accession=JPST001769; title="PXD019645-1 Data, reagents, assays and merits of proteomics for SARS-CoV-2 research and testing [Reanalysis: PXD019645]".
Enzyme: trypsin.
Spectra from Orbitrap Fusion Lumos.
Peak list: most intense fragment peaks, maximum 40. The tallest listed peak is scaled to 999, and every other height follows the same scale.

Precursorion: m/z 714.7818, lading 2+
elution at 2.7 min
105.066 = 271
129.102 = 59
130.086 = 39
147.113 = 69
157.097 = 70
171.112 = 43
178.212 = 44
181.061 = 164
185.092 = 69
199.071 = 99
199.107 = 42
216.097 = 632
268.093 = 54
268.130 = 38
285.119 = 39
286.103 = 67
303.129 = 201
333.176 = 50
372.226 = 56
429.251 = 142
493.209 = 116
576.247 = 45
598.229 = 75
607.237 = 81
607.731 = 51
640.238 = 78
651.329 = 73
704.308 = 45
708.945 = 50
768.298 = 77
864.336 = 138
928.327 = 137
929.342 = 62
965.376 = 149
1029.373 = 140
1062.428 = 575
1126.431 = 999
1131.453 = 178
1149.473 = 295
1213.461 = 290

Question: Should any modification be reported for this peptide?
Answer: Yes. The peptide carries the following: carbamidomethylation on C6, oxidation on M8 and carbamidomethylation on C9.

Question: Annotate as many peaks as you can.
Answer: 147.113 y1+; 333.176 y3+; 493.209 y4+; 640.238 y5+; 768.298 y6+; 928.327 y7+; 1029.373 y8+; 1126.431 y9+; 1213.461 y10+; 607.237 y10++; 216.097 b2+; 303.129 b3+; 129.102 y1-H2O+; 130.086 y1-NH3+; 576.247 y5-CH4SO+; 864.336 y7-CH4SO+; 965.376 y8-CH4SO+; 1062.428 y9-CH4SO+; 598.229 y10-H2O++; 199.071 b2-NH3+; 285.119 b3-H2O+; 286.103 b3-NH3+; 157.097 int(SP-CO); 171.112 int(PT-CO); 185.092 int(SP); 199.107 int(PT)

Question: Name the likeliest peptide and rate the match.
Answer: SQSPTC(cam)QM(ox)C(cam)GEK
ID confidence: 99%

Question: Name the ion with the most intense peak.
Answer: The annotation at m/z 1126.431 is y9+, which stands for the last 9 residues (PTCQMCGEK), charge 1+.

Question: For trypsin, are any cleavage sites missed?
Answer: No site was missed.

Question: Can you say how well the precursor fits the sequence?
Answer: Calc. m/z 714.7812, error +0.8 ppm.